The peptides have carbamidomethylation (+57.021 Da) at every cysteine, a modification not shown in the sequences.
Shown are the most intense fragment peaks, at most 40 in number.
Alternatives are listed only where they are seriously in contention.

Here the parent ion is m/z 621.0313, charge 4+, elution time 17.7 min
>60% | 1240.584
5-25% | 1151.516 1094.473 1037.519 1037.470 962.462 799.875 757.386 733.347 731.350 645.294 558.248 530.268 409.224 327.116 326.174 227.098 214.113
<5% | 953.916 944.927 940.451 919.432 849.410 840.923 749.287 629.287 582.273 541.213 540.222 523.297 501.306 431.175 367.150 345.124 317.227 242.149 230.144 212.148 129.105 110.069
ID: VNPSCPEVSNVM[Oxidation]NPCEKNPHR [probable, 90%]
Modified residues: oxidation on M12 | Chemical formula: C100H161N33O35S3 | Share of listed intensity explained: 23% | Bonds covered: 6 of 20
Annotated peaks: 110.069 imm(H); 409.224 y3; 540.222 b5-18; 541.213 b5-17; 558.248 b5; 799.875 y13(2+); 849.410 y14(2+); 940.451 y7; 953.916 y16-17(2+); 962.462 y16(2+); 1037.519 y8

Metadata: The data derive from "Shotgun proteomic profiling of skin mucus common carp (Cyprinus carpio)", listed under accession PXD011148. Material from Cyprinus carpio was analysed. Sample conditions: material: skin mucus; treatment: Ichthyophthirius multifiliis exposure by cohabitation; time: 1 day post-exposure; group: exposed 1 day. Peptides were generated by digestion with trypsin. Measurements were performed with TripleTOF 5600 as the instrument.